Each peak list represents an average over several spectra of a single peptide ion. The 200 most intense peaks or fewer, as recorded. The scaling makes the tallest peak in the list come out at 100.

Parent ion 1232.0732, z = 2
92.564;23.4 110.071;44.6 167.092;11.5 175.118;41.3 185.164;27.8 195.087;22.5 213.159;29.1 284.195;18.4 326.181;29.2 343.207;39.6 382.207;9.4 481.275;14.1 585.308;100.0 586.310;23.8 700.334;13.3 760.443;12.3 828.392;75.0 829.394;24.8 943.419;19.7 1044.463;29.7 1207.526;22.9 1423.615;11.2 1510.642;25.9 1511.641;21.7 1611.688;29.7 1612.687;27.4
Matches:
  LVAM(+15.99)GGIGHTSCLYTDQDNQPAR (confidence 99%)
Modified residues: oxidation on M4 | Chemical formula: C102H163N31O36S2 | Matched intensity: 94% | From protein: Bifunctional aldehyde-alcohol dehydrogenase AdhE (adhE, P0A9Q7) | Organism: Escherichia coli | Order taken from the database: L1-V2, M4-H9, C12-L13, N19-Q20, P21-A22
Annotated peaks: [(110.071, "immonium H"), (167.092, "int GH-CO"), (175.118, "y1"), (185.164, "a2"), (195.087, "int GH"), (213.159, "b2"), (284.195, "b3"), (326.181, "y3-NH3"), (343.207, "y3"), (481.275, "b6-CH4SO"), (585.308, "y5"), (586.310, "y5 13C"), (700.334, "y6"), (828.392, "y7"), (829.394, "y7 13C"), (943.419, "y8"), (1044.463, "y9"), (1207.526, "y10"), (1423.615, "y12"), (1510.642, "y13"), (1511.641, "y13 13C"), (1611.688, "y14"), (1612.687, "y14 13C")]

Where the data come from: Sample from Escherichia coli. Fragmentation was carried out by HCD.